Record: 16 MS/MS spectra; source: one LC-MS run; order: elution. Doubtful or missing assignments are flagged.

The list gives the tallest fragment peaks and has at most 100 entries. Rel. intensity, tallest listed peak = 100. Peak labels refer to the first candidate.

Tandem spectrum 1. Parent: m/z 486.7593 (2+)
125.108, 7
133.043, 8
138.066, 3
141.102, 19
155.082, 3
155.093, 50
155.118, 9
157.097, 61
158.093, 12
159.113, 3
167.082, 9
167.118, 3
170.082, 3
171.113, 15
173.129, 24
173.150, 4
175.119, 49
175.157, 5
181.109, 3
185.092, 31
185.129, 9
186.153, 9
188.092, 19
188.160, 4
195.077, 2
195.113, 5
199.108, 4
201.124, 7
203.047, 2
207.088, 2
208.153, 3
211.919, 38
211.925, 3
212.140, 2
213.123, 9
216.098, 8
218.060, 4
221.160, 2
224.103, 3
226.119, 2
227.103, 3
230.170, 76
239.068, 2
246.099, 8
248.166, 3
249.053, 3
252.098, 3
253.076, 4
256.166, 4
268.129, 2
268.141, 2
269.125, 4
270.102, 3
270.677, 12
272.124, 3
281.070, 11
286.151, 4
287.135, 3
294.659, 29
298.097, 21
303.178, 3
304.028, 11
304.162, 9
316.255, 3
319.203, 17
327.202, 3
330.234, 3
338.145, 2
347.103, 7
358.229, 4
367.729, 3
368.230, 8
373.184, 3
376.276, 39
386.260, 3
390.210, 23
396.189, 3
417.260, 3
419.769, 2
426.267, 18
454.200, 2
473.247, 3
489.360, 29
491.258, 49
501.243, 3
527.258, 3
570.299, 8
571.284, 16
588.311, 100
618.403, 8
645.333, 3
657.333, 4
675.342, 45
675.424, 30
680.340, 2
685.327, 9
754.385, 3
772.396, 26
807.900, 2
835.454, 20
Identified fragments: none
Top candidate: no reliable match

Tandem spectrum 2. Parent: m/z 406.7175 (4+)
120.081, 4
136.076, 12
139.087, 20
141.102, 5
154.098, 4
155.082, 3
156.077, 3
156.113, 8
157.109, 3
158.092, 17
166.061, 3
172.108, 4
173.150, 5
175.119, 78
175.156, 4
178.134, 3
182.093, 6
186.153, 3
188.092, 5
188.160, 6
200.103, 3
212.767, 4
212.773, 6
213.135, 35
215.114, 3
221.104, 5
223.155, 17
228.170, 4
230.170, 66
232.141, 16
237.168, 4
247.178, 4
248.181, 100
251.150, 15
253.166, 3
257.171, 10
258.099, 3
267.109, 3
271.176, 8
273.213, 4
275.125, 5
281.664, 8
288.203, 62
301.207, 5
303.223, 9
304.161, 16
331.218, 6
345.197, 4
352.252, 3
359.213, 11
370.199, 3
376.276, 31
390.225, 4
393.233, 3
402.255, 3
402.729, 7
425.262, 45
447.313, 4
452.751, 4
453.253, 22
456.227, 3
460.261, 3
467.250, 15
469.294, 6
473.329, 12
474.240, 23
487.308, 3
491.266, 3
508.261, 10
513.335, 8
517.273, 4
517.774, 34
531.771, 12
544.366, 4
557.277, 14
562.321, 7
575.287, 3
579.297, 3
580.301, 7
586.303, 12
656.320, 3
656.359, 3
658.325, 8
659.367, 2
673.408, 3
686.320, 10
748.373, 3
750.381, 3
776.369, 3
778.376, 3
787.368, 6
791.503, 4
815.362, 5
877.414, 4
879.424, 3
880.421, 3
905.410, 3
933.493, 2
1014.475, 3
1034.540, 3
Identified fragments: none
Top candidate: unidentified

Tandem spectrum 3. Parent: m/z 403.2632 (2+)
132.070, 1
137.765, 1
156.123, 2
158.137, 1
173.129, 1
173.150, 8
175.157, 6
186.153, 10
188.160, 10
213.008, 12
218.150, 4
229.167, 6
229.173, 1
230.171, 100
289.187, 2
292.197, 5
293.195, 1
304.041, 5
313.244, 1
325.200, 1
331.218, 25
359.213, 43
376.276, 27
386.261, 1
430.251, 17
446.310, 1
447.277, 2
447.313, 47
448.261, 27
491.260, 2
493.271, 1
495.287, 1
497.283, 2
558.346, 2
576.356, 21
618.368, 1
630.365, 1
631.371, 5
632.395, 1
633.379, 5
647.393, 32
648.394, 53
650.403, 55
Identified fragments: none
Top candidate: no reliable match

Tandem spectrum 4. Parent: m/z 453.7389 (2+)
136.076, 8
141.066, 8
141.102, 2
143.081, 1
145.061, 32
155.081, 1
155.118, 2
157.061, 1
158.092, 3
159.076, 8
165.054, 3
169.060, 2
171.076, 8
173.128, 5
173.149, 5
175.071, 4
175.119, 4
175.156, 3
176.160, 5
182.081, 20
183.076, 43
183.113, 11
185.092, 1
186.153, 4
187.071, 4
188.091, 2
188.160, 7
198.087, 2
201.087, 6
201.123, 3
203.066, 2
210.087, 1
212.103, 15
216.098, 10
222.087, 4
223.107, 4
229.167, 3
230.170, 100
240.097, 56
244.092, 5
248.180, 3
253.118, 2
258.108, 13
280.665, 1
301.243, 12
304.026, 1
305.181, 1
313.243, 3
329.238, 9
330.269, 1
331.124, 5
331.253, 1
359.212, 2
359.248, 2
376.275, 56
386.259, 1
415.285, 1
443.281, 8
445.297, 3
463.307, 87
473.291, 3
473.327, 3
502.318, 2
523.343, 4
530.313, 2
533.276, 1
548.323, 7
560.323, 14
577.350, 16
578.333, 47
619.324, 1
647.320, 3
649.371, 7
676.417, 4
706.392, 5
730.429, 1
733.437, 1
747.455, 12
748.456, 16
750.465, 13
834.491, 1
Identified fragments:
y1 376.275
y2 463.307
y3 578.333
y4 649.371
y5 706.392
b2 201.087
b3 258.108
y1-NH3 359.248
y2-H2O 445.297
y3-H2O 560.323
b2-H2O 183.076
b3-H2O 240.097
int. SG 145.061
int. AD-CO 159.076
int. DS-CO 175.071
int. AD 187.071
int. SGA-H2O 198.087
int. DS 203.066
int. SGA 216.098
int. GAD 244.092
int. SGAD 331.124
intact tag 230.170
Top candidate: [+42.0106]-ASGADSK[+229.1629] 75%; or something else 25%

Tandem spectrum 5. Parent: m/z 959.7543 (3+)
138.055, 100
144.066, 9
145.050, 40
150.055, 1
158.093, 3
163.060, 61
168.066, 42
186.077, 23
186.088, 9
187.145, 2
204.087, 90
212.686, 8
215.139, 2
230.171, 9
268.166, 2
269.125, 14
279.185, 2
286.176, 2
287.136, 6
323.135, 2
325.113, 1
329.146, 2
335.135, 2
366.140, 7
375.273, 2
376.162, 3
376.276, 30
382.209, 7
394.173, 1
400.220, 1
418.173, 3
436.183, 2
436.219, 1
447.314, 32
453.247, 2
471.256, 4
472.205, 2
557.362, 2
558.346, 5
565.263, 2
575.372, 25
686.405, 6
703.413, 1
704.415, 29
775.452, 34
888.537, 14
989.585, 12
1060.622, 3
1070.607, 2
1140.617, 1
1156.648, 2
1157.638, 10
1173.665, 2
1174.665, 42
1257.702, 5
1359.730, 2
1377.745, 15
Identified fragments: none
Top candidate: unknown

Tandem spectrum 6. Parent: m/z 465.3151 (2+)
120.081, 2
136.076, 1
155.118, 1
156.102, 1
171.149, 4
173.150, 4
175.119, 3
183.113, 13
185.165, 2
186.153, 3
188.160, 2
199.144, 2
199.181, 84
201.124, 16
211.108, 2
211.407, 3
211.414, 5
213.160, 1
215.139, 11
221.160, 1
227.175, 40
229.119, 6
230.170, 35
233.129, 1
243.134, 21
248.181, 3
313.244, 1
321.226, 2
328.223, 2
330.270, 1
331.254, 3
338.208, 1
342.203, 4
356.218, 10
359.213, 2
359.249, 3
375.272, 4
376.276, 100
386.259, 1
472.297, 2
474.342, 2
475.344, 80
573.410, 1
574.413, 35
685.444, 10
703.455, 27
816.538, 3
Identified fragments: none
Top candidate: no confident match

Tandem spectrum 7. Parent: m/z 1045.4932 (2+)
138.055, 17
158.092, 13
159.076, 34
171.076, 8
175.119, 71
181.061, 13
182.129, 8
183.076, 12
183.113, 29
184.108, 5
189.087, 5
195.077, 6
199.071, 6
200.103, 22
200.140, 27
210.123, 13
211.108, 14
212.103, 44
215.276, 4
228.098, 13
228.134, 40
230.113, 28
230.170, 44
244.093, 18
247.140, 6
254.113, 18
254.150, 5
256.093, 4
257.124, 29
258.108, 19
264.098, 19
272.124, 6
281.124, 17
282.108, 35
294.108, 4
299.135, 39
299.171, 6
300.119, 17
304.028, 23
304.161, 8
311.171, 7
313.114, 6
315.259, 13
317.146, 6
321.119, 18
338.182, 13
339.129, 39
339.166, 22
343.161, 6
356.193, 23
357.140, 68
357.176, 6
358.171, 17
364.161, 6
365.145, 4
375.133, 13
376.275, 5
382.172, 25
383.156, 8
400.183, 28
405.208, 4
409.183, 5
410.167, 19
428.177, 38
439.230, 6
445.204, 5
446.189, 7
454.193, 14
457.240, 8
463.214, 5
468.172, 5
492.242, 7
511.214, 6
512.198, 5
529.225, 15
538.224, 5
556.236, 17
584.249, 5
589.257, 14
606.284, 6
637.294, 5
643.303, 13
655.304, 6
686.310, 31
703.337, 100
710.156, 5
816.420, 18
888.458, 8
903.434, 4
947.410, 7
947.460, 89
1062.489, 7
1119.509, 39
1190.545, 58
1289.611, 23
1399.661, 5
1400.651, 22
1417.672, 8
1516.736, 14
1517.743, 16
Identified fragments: none
Top candidate: unassigned

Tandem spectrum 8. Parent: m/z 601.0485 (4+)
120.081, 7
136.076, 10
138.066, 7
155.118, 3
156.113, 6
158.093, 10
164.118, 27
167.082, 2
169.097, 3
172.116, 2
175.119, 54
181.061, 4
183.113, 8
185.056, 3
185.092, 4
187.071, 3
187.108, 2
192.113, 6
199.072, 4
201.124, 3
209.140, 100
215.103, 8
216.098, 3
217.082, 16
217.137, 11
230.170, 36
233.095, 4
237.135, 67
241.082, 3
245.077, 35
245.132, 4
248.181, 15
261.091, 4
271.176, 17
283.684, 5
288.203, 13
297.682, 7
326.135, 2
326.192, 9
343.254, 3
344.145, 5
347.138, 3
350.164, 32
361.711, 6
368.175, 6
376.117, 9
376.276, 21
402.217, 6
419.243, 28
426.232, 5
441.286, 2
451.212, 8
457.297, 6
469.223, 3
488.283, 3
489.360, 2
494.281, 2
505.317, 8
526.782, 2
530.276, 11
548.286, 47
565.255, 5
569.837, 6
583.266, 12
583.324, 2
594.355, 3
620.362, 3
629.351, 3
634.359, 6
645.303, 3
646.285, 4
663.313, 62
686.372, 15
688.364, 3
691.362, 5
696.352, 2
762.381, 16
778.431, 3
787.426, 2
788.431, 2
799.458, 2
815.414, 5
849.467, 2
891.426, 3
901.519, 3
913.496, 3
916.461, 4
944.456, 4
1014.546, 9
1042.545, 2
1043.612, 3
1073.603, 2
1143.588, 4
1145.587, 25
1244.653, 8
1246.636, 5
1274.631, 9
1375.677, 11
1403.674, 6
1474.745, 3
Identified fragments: none
Top candidate: unassigned

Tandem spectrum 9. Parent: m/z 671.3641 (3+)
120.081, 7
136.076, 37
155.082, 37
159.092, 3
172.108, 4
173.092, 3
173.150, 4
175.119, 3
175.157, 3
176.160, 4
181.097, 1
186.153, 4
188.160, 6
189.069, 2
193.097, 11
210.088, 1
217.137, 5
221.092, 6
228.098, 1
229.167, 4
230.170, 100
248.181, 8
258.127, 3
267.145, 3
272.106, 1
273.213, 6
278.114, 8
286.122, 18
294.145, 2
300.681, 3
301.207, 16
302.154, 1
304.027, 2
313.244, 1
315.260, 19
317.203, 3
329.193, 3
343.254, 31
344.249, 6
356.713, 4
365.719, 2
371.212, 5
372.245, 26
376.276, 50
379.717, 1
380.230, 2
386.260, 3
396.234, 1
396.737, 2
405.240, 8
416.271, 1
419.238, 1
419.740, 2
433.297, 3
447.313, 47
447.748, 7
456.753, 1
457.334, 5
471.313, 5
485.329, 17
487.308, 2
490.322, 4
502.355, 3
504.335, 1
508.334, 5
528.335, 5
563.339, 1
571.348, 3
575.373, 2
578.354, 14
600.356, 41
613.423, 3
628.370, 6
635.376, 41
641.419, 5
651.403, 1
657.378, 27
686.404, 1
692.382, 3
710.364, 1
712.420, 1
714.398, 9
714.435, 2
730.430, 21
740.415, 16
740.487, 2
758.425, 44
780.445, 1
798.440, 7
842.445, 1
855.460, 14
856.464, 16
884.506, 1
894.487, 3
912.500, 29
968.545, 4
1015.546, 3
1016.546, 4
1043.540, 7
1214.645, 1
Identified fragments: none
Top candidate: unassigned

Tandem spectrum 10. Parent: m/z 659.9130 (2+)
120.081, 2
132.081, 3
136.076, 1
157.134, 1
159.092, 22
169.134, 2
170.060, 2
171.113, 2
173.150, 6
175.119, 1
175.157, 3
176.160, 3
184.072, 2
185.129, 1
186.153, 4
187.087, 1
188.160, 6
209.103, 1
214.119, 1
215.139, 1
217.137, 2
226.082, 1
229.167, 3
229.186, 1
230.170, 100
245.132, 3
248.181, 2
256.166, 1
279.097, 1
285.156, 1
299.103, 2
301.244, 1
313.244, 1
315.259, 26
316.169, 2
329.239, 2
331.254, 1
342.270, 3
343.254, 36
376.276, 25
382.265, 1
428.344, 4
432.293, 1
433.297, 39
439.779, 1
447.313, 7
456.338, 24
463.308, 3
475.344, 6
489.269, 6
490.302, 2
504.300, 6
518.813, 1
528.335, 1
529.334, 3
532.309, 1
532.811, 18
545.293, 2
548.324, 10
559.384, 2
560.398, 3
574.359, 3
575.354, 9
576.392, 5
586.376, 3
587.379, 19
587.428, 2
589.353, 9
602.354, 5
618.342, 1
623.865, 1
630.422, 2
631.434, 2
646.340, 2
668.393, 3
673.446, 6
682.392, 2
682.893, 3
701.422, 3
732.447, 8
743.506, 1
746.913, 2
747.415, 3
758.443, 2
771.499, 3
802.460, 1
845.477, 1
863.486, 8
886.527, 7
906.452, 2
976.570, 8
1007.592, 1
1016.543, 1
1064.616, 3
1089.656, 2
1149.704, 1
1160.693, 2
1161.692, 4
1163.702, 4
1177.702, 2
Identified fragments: none
Top candidate: none found
Part of the spectrum fits: [+229.1629]-K[+229.1629]GFSEGLWEIENNPTVK[+229.1629] (4+), giving y1 376.276, y2 475.344, y3 576.392, y4 673.446, b5 1007.592, b6 1064.616, b7 1177.702

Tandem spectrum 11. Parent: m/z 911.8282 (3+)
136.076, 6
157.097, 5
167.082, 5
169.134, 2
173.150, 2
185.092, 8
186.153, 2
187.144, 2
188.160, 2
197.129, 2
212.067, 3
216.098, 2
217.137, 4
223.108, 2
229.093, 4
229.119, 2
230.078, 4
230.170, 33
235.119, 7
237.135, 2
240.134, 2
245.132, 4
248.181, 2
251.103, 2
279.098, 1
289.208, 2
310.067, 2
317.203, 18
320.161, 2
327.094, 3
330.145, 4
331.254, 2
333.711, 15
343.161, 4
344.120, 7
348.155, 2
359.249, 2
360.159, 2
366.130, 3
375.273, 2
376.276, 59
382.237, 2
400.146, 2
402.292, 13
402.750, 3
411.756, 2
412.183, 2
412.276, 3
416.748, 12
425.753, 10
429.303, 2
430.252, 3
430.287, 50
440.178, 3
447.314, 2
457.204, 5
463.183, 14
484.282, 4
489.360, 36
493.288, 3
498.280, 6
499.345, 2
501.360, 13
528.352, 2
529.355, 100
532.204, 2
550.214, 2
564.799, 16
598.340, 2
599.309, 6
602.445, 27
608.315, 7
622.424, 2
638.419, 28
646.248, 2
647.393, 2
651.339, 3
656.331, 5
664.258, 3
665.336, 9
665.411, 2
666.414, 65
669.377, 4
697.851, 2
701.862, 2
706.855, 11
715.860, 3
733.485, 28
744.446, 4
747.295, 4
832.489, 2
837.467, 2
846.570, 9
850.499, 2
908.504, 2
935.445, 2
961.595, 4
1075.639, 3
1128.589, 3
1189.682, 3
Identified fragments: none
Top candidate: unidentified

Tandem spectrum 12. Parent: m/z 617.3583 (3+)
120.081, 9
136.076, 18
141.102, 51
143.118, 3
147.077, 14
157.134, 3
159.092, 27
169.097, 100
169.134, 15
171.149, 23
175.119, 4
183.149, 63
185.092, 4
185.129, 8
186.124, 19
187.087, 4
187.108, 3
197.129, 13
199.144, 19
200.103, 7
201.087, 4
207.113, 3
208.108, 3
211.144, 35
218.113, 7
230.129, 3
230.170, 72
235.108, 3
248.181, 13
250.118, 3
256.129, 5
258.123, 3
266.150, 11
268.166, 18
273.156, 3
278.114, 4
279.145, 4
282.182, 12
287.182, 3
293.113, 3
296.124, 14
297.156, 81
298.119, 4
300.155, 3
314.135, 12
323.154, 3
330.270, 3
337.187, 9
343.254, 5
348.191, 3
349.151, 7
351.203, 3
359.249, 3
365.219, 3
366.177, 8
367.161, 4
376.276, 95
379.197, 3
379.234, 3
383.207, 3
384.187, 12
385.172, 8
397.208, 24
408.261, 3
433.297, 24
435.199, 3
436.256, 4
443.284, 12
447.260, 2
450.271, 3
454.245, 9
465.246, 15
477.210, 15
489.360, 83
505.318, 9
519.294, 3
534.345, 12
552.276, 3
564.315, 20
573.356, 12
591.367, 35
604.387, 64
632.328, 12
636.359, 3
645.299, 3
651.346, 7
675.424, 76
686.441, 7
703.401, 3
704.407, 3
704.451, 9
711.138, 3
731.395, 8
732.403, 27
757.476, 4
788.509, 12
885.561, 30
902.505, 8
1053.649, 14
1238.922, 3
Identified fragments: none
Top candidate: none found

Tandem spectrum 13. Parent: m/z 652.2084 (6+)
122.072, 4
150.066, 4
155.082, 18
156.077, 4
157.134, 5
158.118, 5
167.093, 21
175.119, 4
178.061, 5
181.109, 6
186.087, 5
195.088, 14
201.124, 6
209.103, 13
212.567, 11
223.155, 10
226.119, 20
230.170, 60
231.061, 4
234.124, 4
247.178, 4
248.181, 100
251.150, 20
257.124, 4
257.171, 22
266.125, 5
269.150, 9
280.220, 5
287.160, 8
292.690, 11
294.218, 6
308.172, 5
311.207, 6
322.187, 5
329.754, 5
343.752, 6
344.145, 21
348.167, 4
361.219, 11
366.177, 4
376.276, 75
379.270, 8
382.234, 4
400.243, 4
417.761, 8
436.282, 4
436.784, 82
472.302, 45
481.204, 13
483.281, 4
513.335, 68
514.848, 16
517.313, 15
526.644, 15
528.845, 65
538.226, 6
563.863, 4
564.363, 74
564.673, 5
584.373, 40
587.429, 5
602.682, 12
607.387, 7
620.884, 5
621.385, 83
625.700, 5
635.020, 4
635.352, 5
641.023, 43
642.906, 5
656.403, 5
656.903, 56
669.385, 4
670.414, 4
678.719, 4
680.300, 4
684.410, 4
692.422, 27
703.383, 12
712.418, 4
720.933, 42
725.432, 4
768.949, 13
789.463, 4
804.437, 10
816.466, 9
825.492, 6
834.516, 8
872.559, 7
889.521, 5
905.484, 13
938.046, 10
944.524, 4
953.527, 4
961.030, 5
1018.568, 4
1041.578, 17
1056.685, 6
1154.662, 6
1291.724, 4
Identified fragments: none
Top candidate: unassigned

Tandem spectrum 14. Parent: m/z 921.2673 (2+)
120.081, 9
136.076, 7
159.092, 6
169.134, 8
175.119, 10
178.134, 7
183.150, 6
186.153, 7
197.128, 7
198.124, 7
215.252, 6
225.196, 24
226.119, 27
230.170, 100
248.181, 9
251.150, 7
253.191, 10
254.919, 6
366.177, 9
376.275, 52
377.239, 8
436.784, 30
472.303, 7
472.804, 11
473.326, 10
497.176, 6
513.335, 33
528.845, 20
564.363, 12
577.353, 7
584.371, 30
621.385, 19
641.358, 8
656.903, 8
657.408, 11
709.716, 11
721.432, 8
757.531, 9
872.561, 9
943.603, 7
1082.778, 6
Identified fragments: none
Top candidate: no confident match

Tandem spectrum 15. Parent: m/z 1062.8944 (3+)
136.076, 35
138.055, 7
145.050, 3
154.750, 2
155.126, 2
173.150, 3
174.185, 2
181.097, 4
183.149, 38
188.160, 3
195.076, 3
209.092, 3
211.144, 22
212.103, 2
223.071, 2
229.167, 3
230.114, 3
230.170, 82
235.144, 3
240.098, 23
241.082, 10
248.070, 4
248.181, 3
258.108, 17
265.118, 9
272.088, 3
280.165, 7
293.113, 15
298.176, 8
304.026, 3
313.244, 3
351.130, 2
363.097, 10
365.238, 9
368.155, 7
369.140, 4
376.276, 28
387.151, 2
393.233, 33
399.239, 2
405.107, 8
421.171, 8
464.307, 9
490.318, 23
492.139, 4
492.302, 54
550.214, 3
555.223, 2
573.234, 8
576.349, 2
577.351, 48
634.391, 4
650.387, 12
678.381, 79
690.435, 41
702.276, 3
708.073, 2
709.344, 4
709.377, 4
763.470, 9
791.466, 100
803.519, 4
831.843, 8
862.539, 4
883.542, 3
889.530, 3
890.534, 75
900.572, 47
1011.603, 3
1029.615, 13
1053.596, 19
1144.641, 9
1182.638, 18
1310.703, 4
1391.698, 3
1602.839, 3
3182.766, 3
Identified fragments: none
Top candidate: no reliable match

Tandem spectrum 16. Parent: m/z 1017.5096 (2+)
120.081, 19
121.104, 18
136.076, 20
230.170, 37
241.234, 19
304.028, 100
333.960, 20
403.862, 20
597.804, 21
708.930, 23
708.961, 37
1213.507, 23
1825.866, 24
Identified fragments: none
Top candidate: unidentified

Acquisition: Species of origin: Mus musculus. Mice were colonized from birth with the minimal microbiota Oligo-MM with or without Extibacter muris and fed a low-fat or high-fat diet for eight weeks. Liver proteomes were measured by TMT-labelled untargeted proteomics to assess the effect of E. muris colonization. The sample: material: liver. Protease used: trypsin. Data acquired on Q Exactive HF.